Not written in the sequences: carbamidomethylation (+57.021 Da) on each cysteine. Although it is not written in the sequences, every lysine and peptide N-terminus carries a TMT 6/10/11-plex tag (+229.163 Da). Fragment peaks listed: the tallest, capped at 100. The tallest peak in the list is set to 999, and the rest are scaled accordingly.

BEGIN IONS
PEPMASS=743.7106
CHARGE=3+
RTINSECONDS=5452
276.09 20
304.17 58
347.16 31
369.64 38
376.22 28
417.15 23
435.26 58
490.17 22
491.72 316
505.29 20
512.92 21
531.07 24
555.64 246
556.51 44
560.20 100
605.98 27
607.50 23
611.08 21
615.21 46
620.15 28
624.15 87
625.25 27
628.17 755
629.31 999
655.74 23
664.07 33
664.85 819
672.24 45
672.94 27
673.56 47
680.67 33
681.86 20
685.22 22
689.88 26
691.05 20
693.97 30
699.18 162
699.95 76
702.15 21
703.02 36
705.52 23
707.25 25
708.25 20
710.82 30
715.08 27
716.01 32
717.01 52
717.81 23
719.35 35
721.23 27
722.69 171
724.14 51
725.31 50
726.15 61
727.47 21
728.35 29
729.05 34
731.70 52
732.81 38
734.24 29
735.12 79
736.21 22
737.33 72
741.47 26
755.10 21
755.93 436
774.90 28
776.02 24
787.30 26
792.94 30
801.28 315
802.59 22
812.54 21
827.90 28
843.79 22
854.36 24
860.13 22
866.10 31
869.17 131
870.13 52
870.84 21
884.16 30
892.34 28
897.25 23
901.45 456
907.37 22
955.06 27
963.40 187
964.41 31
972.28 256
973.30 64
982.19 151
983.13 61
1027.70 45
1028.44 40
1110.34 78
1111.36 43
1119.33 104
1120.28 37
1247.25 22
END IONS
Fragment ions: 417.15 -> y3 +LER, 531.07 -> y4 +N, 628.17 -> y5 +P, 901.45 -> y7 +CL, 972.28 -> y8 +A, 1119.33 -> y9 +F, 560.20 -> y9++, 624.15 -> y10++ +Q, 869.17 -> b6, 982.19 -> b7 +I, 491.72 -> b7++, 1110.34 -> b8 +Q, 555.64 -> b8++, 629.31 -> b9++ +F, 664.85 -> b10++ +A, 801.28 -> b12++ +CL, 963.40 -> b15++ +PNL, 870.13 -> b6 M+1, 973.30 -> y8 M+1, 983.13 -> b7 M+1, 1111.36 -> b8 M+1, 1120.28 -> y9 M+1
Best match: CGPPPMIQFACLPNLER (almost certain, 99%)
Modified residues: only the fixed ones; Molecular formula: C95[13C]4H158N25[15N]O26S3; Calculated mass: 2228.1107 Da; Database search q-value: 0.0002; Protein: NADH-cytochrome b5 reductase 3 (Cyb5r3, Q9DCN2); Cleavage: one end was not made by the enzyme; Residues the ladder does not order: C1-M6, C11-L12, E16-R17

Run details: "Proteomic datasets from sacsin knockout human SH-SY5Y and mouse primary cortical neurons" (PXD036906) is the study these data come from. Source organism: Mus musculus. The peptides come from proteins digested with trypsin. Frag. method: CID. Expect fragment mass errors of up to 0.5 m/z.